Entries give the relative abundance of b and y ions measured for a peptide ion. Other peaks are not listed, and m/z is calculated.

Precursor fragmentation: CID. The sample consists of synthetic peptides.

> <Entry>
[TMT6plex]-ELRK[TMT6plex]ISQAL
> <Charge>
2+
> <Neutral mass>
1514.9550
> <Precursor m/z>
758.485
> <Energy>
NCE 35
(331.198, 0.02) y3
(359.213, 0.05) b1
(472.297, 0.02) b2
(493.332, 0.08) b4^2
(522.840, 0.08) y7^2
(549.874, 0.14) b5^2
(579.382, 1.00) y8^2
(593.390, 0.07) b6^2
(628.398, 0.09) b3
(657.419, 0.34) b7^2
(692.937, 0.64) b8^2
(888.572, 0.07) y6
(985.656, 0.01) b4
(1044.673, 0.02) y7
(1098.740, 0.02) b5
(1157.757, 0.07) y8
(1185.772, 0.02) b6

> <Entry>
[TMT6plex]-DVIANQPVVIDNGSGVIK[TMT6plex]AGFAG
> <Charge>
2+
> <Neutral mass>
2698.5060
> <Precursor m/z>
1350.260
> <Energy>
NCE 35
(444.266, 0.19) b2
(557.350, 0.26) b3
(628.387, 0.26) b4
(742.430, 0.31) b5
(779.461, 0.21) y6
(817.459, 0.03) y15^2
(870.488, 1.00) b6
(892.545, 0.17) y7
(915.520, 0.02) y17^2
(967.541, 0.10) b7
(991.614, 0.05) y8
(1036.571, 0.03) y19^2
(1048.635, 0.13) y9
(1066.609, 0.38) b8
(1072.089, 0.09) y20^2
(1128.631, 0.04) y21^2
(1135.667, 0.08) y10
(1139.662, 0.41) b18^2
(1165.678, 0.46) b9
(1175.181, 0.33) b19^2
(1178.165, 0.04) y22^2
(1192.689, 0.19) y11
(1203.692, 0.10) b20^2
(1277.226, 0.39) b21^2
(1278.762, 0.42) b10
(1306.732, 0.85) y12
(1312.744, 0.40) b22^2
(1393.789, 0.46) b11
(1421.759, 0.54) y13
(1507.832, 0.09) b12
(1534.843, 0.34) y14
(1564.853, 0.02) b13
(1633.911, 0.24) y15
(1651.885, 0.06) b14
(1708.907, 0.03) b15
(1732.979, 0.04) y16
(1807.975, 0.08) b16
(1830.032, 0.70) y17
(1921.059, 0.06) b17
(1958.091, 0.05) y18

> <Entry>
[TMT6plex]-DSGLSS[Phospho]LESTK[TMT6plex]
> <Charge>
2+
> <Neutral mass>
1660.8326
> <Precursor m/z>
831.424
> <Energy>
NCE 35
(345.197, 0.65) b1
(376.276, 0.96) y1
(403.745, 0.04) y5^2
(432.229, 0.24) b2
(477.323, 0.42) y2
(487.244, 0.13) y6^2
(489.251, 0.19) b3
(530.760, 0.07) y7^2
(564.355, 0.91) y3
(587.302, 0.16) y8^2
(602.335, 0.63) b4
(615.813, 0.08) y9^2
(659.329, 0.28) y10^2
(689.367, 0.36) b5
(693.398, 0.60) y4
(806.482, 1.00) y5
(856.365, 0.10) b6
(969.449, 0.04) b7
(973.480, 0.14) y6
(1060.512, 0.17) y7
(1098.492, 0.46) b8
(1173.597, 0.11) y8
(1185.524, 0.03) b9
(1230.618, 0.09) y9
(1286.571, 0.20) b10
(1317.650, 0.54) y10

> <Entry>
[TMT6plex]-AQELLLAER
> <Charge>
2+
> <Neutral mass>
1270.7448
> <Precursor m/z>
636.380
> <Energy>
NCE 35
(301.207, 0.19) b1
(304.162, 0.03) y2
(357.729, 0.10) y6^2
(375.199, 0.07) y3
(429.266, 0.15) b2
(488.283, 0.13) y4
(558.308, 0.64) b3
(601.367, 0.14) y5
(671.393, 0.55) b4
(714.451, 0.48) y6
(784.477, 1.00) b5
(843.493, 0.21) y7
(897.561, 0.66) b6
(968.598, 0.45) b7
(971.552, 0.36) y8
(1097.640, 0.56) b8

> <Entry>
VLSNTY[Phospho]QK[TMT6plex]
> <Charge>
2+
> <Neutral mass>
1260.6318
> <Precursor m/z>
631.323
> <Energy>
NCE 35
(213.160, 0.03) b2
(300.192, 0.07) b3
(376.276, 0.61) y1
(414.235, 0.03) b4
(424.709, 0.12) y4^2
(481.731, 0.18) y5^2
(504.334, 0.39) y2
(515.282, 0.21) b5
(525.247, 1.00) y6^2
(581.789, 0.72) y7^2
(747.364, 0.41) y3
(758.312, 0.26) b6
(848.412, 0.19) y4
(886.371, 0.17) b7
(962.455, 0.08) y5
(1049.487, 0.13) y6

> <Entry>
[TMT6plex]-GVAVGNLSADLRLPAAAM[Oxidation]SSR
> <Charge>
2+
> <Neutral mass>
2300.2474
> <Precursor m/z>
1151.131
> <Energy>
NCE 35
(386.260, 0.01) b2
(457.297, 0.03) b3
(556.366, 0.04) b4
(727.430, 0.03) b6
(787.920, 0.01) y15^2
(806.383, 0.02) y8
(840.514, 0.04) b7
(919.467, 0.02) y9
(922.986, 0.02) y18^2
(927.546, 0.01) b8
(977.043, 0.01) b18^2
(998.583, 0.03) b9
(1020.559, 0.01) b19^2
(1064.075, 0.01) b20^2
(1075.568, 0.03) y10
(1113.610, 1.00) b10
(1188.652, 0.42) y11
(1226.694, 0.02) b11
(1382.795, 0.02) b12
(1461.748, 0.01) y14
(1495.879, 0.02) b13
(1574.832, 0.01) y15

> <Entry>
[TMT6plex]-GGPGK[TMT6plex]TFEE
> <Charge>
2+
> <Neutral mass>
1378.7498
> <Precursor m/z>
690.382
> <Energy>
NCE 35
(277.103, 0.01) y2
(287.192, 0.05) b1
(344.213, 0.06) b2
(428.276, 0.12) b5^2
(470.253, 0.02) y6^2
(478.800, 0.16) b6^2
(498.287, 0.02) b4
(518.779, 0.04) y7^2
(525.219, 0.02) y4
(547.290, 0.03) y8^2
(552.334, 0.25) b7^2
(616.856, 1.00) b8^2
(855.545, 0.03) b5
(882.477, 0.03) y5
(939.498, 0.02) y6
(956.593, 0.04) b6
(1036.551, 0.11) y7
(1093.573, 0.10) y8

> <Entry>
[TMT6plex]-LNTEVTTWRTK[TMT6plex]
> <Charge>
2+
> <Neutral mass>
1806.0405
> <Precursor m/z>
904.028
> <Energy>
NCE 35
(343.254, 0.20) b1
(376.276, 0.43) y1
(457.297, 0.10) b2
(477.323, 0.20) y2
(558.345, 0.10) b3
(560.837, 0.43) y7^2
(633.424, 0.17) y3
(665.869, 0.27) b9^2
(675.883, 0.17) y9^2
(687.387, 0.77) b4
(732.904, 0.30) y10^2
(786.456, 0.53) b5
(819.504, 0.37) y4
(887.504, 1.00) b6
(920.552, 0.23) y5
(988.551, 0.10) b7
(1021.599, 0.70) y6
(1120.668, 0.70) y7
(1174.631, 0.10) b8
(1249.710, 0.33) y8
(1330.732, 0.13) b9
(1350.758, 0.33) y9
(1431.779, 0.10) b10
(1464.801, 0.60) y10

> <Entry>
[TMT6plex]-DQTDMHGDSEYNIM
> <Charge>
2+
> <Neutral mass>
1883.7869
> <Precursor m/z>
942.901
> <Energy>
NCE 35
(345.197, 0.04) b1
(377.185, 0.02) y3
(565.243, 0.04) b8^2
(608.759, 0.04) b9^2
(673.280, 0.14) b10^2
(689.330, 0.20) b4
(706.776, 0.04) y12^2
(754.812, 0.22) b11^2
(756.323, 0.02) y6
(770.806, 0.04) y13^2
(811.833, 1.00) b12^2
(820.371, 0.10) b5
(868.375, 0.86) b13^2
(871.350, 0.04) y7
(928.372, 0.02) y8
(957.430, 0.08) b6
(1014.451, 0.04) b7
(1065.431, 0.02) y9
(1129.478, 0.08) b8
(1196.471, 0.04) y10
(1345.553, 0.04) b10

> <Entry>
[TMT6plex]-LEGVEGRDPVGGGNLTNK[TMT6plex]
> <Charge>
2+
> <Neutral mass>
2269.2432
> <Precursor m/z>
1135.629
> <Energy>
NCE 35
(376.276, 0.04) y1
(472.297, 0.06) b2
(490.319, 0.03) y2
(529.318, 0.05) b3
(544.817, 0.15) y9^2
(591.366, 0.06) y3
(628.387, 0.05) b4
(641.354, 0.01) b10^2
(704.450, 0.04) y4
(728.907, 0.05) y12^2
(757.429, 0.33) b5
(814.451, 0.02) b6
(818.493, 0.03) y5
(821.939, 0.02) y14^2
(875.515, 0.04) y6
(899.984, 0.35) y16^2
(932.536, 0.04) y7
(947.995, 0.04) b17^2
(964.505, 0.04) y17^2
(970.552, 0.09) b7
(989.558, 0.18) y8
(1085.579, 1.00) b8
(1088.626, 0.02) y9
(1185.679, 0.96) y10
(1281.700, 0.07) b10
(1300.706, 0.07) y11
(1338.721, 0.04) b11
(1395.743, 0.05) b12
(1452.764, 0.02) b13
(1456.807, 0.01) y12
(1513.828, 0.18) y13
(1566.807, 0.03) b14
(1642.871, 0.04) y14
(1679.891, 0.05) b15
(1741.939, 0.02) y15
(1780.939, 0.02) b16
(1798.961, 0.08) y16
(1894.982, 0.06) b17
(1928.004, 0.03) y17

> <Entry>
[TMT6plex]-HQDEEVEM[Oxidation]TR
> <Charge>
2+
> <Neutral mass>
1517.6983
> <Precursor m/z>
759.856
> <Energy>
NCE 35
(367.229, 0.15) b1
(423.202, 0.07) y3
(434.704, 0.03) b5^2
(484.238, 0.02) b6^2
(495.288, 0.07) b2
(548.759, 0.02) b7^2
(552.245, 0.02) y4
(576.745, 0.02) y9^2
(610.315, 1.00) b3
(622.277, 0.03) b8^2
(651.313, 0.13) y5
(672.801, 0.10) b9^2
(739.357, 0.24) b4
(780.356, 0.05) y6
(868.400, 0.24) b5
(909.398, 0.52) y7
(967.468, 0.12) b6
(1024.425, 0.08) y8
(1096.511, 0.24) b7
(1152.484, 0.07) y9
(1243.546, 0.03) b8
(1344.594, 0.04) b9

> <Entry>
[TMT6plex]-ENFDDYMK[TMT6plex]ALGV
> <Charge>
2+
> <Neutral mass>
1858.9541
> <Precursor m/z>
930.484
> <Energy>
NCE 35
(359.229, 0.05) y4
(473.256, 0.10) b2
(620.324, 0.08) b3
(694.360, 0.05) y10^2
(716.487, 0.32) y5
(735.351, 0.45) b4
(751.374, 0.65) b8^2
(786.892, 1.00) b9^2
(843.434, 0.92) b10^2
(847.527, 0.10) y6
(850.378, 0.77) b5
(871.945, 0.83) b11^2
(1010.591, 0.60) y7
(1013.441, 0.08) b6
(1125.618, 0.30) y8
(1144.482, 0.10) b7
(1240.645, 0.08) y9
(1387.713, 0.05) y10
(1501.756, 0.08) y11

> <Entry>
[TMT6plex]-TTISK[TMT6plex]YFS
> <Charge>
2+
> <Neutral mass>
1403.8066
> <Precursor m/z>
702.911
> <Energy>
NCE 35
(253.118, 0.02) y2
(331.218, 0.14) b1
(416.182, 0.01) y3
(430.739, 0.11) y5^2
(432.266, 0.14) b2
(487.281, 0.01) y6^2
(495.323, 0.52) b5^2
(545.350, 0.18) b3
(576.855, 0.91) b6^2
(632.382, 0.10) b4
(650.389, 1.00) b7^2
(773.440, 0.10) y4
(860.472, 0.41) y5
(973.556, 0.17) y6
(989.640, 0.02) b5
(1074.603, 0.30) y7
(1152.703, 0.01) b6

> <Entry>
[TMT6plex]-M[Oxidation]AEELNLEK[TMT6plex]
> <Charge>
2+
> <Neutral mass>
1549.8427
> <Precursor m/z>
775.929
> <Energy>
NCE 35
(376.276, 1.00) y1
(732.445, 0.50) y4
(845.529, 0.50) y5
(1175.582, 0.50) b8